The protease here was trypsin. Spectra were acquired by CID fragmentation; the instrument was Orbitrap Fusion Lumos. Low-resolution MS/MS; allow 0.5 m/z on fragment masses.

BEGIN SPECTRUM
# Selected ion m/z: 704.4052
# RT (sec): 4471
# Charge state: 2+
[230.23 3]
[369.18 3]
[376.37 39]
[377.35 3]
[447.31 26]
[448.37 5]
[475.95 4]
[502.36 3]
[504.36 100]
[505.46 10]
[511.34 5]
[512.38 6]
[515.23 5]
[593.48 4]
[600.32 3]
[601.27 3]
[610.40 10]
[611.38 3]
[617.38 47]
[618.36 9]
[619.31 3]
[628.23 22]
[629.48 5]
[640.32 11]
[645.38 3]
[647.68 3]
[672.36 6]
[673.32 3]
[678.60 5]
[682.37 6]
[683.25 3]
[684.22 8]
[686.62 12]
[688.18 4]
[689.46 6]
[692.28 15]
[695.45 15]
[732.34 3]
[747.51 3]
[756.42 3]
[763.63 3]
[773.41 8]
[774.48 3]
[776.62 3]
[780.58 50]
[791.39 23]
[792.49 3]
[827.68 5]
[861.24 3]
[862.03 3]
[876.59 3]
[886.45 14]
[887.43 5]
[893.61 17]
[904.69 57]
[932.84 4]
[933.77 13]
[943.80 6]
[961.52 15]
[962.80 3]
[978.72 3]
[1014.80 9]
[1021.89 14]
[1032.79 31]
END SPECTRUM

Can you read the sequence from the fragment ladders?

The precursor at m/z 704.4052, charge 2+, has a neutral mass of 1406.796 Da.

y series, C-terminal end first, starting from the mass of water plus a proton (19.018):
y1 376.37: +357.35 = K(+229.16)
y2 447.31: +70.94 = A
y3 504.36: +57.05 = G
y4 617.38: +113.02 = L/I
y5 780.58: +163.20 = Y
y6 893.61: +113.03 = L/I
y7 1021.89: +128.28 = Q
End of the y ladder to MH+: 385.91 = a stretch that the mass alone does not identify

Reading from the N-terminal end, the b series starts at a proton (1.007):
b? 515.23: +514.22 = a stretch that the mass alone does not identify
b? 628.23: +113.00 = L/I
b? 791.39: +163.16 = Y
b? 904.69: +113.30 = L/I
b? 961.52: +56.83 = G
b? 1032.79: +71.27 = A
From the last b ion up to MH+ less water: 357.00 = K(+229.16)

Reading, N- to C-terminus: (385.91 Da)QLYLGAK(tmt) (unresolved stretches are given as masses). Each L may be isoleucine.

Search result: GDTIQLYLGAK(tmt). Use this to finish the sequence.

GDTI weighs 386.180, for the gap of 385.91.
The whole peptide comes to 1406.797 Da, against 1406.796 measured.

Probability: 0.99
Labelled peaks: 504.36 (y3) | 904.69 (b8) | 780.58 (y5) | 617.38 (y4) | 376.37 (y1) | 1032.79 (b10) | 447.31 (y2) | 791.39 (b7) | 628.23 (b6) | 893.61 (y6) | 695.45 (precursor-H2O++) | 961.52 (b9) | 886.45 (b8-H2O) | 1021.89 (y7) | 505.46 (y3 isotope) | 610.40 (b6-H2O) | 618.36 (y4 isotope) | 773.41 (b7-H2O) | 515.23 (b5) | 448.37 (y2 isotope) | 377.35 (y1 isotope) | 369.18 (b4-H2O) | 792.49 (b7 isotope)